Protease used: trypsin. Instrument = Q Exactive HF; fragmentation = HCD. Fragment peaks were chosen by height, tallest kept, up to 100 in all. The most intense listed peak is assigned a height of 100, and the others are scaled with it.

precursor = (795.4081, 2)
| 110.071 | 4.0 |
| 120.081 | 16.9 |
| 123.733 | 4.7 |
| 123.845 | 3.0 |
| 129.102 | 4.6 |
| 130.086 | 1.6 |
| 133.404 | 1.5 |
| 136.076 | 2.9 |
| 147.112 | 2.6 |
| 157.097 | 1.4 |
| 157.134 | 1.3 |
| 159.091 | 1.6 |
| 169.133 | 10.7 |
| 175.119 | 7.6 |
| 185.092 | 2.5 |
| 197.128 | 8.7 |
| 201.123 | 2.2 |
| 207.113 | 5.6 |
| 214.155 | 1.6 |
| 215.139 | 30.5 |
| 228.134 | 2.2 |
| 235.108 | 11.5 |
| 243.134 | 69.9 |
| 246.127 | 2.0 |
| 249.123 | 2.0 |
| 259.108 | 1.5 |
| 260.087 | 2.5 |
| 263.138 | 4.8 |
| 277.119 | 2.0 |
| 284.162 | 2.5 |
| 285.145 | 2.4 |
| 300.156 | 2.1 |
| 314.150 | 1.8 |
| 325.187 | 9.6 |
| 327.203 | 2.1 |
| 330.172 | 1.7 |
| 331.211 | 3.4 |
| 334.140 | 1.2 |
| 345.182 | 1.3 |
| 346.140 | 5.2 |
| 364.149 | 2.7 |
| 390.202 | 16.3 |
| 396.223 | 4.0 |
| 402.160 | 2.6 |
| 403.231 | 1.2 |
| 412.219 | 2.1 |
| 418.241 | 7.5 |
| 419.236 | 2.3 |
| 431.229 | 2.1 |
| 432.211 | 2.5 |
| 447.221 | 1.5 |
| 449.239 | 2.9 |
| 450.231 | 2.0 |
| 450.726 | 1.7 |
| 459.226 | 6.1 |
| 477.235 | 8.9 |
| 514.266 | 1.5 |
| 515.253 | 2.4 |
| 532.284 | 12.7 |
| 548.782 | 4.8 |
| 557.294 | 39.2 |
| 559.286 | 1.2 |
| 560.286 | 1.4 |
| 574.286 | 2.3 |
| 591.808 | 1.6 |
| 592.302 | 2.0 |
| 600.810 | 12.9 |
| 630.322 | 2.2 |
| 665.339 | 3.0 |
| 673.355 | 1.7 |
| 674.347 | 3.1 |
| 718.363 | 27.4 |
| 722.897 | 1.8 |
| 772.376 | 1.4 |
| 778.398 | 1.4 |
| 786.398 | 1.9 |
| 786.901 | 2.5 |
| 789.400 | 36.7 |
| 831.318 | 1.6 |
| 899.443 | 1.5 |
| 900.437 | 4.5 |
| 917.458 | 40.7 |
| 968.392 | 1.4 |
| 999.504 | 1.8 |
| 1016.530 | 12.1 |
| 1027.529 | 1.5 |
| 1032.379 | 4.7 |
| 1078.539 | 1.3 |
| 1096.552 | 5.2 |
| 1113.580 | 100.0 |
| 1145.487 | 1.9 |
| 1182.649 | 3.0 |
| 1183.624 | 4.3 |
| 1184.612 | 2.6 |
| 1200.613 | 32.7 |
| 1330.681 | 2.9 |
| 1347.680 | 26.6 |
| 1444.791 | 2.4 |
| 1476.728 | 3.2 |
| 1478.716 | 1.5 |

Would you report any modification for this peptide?
No, nothing to report.

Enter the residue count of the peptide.
14 residues in total.

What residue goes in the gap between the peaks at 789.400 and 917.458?
A difference of 128.058 is observed; it matches glutamine (Q), residue mass 128.059.

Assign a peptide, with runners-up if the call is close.
IEFSPVQAWNSGVR
How sure: 99%

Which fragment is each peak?
y1+ = 175.119; y3+ = 331.211; y4+ = 418.241; y5+ = 532.284; y6+ = 718.363; y7+ = 789.400; y8+ = 917.458; y9+ = 1016.530; y10+ = 1113.580; y10++ = 557.294; y11+ = 1200.613; y11++ = 600.810; y12+ = 1347.680; y12++ = 674.347; y13+ = 1476.728; b2+ = 243.134; b3+ = 390.202; b4+ = 477.235; b5+ = 574.286; b6+ = 673.355; y5-NH3+ = 515.253; y7-NH3+ = 772.376; y8-H2O+ = 899.443; y8-NH3+ = 900.437; y8-H2O++ = 450.231; y9-NH3+ = 999.504; y10-NH3+ = 1096.552; y10-NH3++ = 548.782; y11-H2O++ = 591.808; y11-NH3++ = 592.302; y12-H2O++ = 665.339; a2+ = 215.139; a4+ = 449.239; prec-H2O++ = 786.398; prec-NH3++ = 786.901; int(GV-CO) = 129.102; int(GV) = 157.097; int(PV-CO) = 169.133; int(SP) = 185.092; int(PV) = 197.128; int(FS-CO) = 207.113; int(VQ) = 228.134; int(FS) = 235.108; int(EF-CO) = 249.123; int(EF-H2O) = 259.108; int(EF) = 277.119; int(SPV) = 284.162; int(PVQ) = 325.187; int(EFS-H2O) = 346.140; int(EFS) = 364.149; int(PVQA) = 396.223; int(SPVQ) = 412.219; int(FSPV) = 431.229; immonium F = 120.081; immonium W = 159.091

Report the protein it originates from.
MICOS complex subunit MIC13 (micos13, A0A2U9C4U3), residues 71 to 84.